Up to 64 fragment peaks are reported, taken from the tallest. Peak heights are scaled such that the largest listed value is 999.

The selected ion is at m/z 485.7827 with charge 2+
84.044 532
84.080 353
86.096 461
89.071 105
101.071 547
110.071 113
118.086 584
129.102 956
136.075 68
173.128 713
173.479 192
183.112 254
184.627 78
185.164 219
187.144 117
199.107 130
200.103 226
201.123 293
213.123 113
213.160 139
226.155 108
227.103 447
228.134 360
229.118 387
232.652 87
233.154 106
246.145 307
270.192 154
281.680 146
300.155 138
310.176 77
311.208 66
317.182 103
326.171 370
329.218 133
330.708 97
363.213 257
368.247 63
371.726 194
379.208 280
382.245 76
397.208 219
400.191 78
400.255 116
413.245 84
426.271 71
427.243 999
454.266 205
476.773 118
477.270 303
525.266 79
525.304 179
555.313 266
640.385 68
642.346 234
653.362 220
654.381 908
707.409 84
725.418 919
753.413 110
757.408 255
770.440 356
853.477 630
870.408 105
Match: SLKPEVAQV, confident, 99%
Formula: C43H75N11O14
Intensity explained: 73%
Bonds covered: 7 of 8
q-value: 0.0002
From protein: GDP-fucose protein O-fucosyltransferase 1 (POFUT1, Q9H488)
Protein positions: 331-339
Species: Homo sapiens
Precursor neutral mass: 969.551 Da
Residues whose order the peaks leave open: S1-L2
Ions assigned: y1 (118.086), y2 (246.145), y3 (317.182), y6 (642.346), y7 (770.440), b2 (201.123), b3 (329.218), b4 (426.271), b5 (555.313), b6 (654.381), b7 (725.418), b7++ (363.213), b8 (853.477), b8++ (427.243), y2-H2O (228.134), y2-NH3 (229.118), y3-NH3 (300.155), y7-NH3 (753.413), b2-H2O (183.112), b3-H2O (311.208), b7-H2O (707.409), a2 (173.128), parent-H2O++ (476.773), parent-NH3++ (477.270), int(PE-CO) (199.107), int(AQ) (200.103), int(KP) (226.155), int(PE) (227.103), int(PEV) (326.171), int(PEVA) (397.208), int(KPEV) (454.266), int(PEVAQ) (525.266), imm E-H2O (84.044), imm K-NH3 (84.080), imm L/I (86.096), imm Q (101.071)

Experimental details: This one is from Homo sapiens. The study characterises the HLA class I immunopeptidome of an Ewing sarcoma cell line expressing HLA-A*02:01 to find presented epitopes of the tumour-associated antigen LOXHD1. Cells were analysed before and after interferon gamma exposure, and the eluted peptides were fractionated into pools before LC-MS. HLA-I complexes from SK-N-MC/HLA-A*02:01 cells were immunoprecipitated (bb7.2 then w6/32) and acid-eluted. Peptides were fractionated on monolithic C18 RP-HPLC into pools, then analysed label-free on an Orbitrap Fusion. The peptides were analyzed without enzymatic digestion. Data were collected with HCD fragmentation on Orbitrap Fusion.